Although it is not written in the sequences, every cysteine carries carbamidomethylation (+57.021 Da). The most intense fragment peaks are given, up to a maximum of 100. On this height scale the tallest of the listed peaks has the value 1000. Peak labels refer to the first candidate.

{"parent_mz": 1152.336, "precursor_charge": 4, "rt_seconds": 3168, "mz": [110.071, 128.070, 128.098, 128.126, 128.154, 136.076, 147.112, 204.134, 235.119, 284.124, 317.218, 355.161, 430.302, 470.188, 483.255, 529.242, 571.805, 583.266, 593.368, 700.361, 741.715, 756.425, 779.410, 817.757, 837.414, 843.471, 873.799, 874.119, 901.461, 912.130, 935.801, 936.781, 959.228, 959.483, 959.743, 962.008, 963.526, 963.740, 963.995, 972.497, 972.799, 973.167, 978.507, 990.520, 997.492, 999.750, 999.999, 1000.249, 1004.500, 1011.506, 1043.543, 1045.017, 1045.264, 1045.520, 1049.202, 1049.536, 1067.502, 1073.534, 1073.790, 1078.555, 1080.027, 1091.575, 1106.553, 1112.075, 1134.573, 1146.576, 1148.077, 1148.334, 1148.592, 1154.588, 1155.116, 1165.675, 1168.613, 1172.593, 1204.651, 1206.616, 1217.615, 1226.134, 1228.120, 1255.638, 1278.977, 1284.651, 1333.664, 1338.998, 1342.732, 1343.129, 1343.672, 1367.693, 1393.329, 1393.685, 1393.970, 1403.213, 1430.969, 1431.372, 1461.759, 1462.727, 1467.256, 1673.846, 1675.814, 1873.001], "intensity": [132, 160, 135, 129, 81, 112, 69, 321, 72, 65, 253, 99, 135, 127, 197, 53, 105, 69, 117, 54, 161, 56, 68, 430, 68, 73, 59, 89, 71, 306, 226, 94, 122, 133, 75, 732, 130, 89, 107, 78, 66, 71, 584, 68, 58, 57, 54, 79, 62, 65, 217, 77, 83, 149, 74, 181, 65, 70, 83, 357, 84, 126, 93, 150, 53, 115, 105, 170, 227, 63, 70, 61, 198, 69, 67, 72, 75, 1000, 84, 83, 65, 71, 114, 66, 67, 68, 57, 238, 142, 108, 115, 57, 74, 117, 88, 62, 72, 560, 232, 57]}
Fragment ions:
1226.134: b21(2+)
962.008: b17(2+)
978.507: b26(3+)
1673.846: y14
817.757: b21(3+)
1078.555: y19(2+)
204.134: y2
912.130: b24(3+)
317.218: y3
1367.693: b24(2+)
1675.814: y29-NH3(2+)
1148.592: prec-NH3(4+) iso2
935.801: b25(3+)
1043.543: b18(2+)
1168.613: b20(2+)
483.255: internal PADAK
1049.536: b28(3+) iso1
1148.334: prec-NH3(4+) iso1
741.715: b19(3+)
1112.075: b19(2+)
430.302: y4
110.071: immonium H
470.188: internal PDQE
1091.575: y9
593.368: y5
1333.664: y23-H2O(2+)
136.076: immonium Y
571.805: b10(2+)
1148.077: prec-NH3(4+)
355.161: internal PQE
1461.759: y12
1217.615: b21-NH3(2+)
1049.202: b28(3+)
843.471: y7
1467.256: b26(2+)
901.461: y15(2+)
1172.593: b31(3+)
147.112: y1
779.410: b20(3+)
837.414: y14(2+)
990.520: y8
1204.651: y10
284.124: internal DPA
1004.500: y26(3+)
873.799: b23(3+)
1873.001: y16
1403.213: b25(2+)
756.425: y6
529.242: internal DYHI
Sequence: RLSGILECGRPQEVLVDYHIDPADAKPDQEITFSYYLIGK (confidence 0.99)
Theoretical neutral mass: 4605.3214 Da; Intensity explained: 68%; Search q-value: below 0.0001; From protein: Alpha-2-macroglobulin like 1 (A2ML1, F1MB32); Species: Bos taurus; Observed mass: 4605.315 Da

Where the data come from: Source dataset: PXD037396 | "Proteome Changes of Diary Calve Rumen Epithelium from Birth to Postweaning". Species of origin: Bos taurus. The study follows how the rumen epithelium of dairy calves changes in protein make-up from birth to after weaning. Male Holstein calves were sampled at day 0, 30, 60 and 90 of age, five per age. Their rumen epithelium was profiled by label-free shotgun proteomics. Experimental condition: strain: Holstein; material: rumen epithelium. Proteins were proteolysed with trypsin. Instrument: Q Exactive HF (fragmentation by HCD).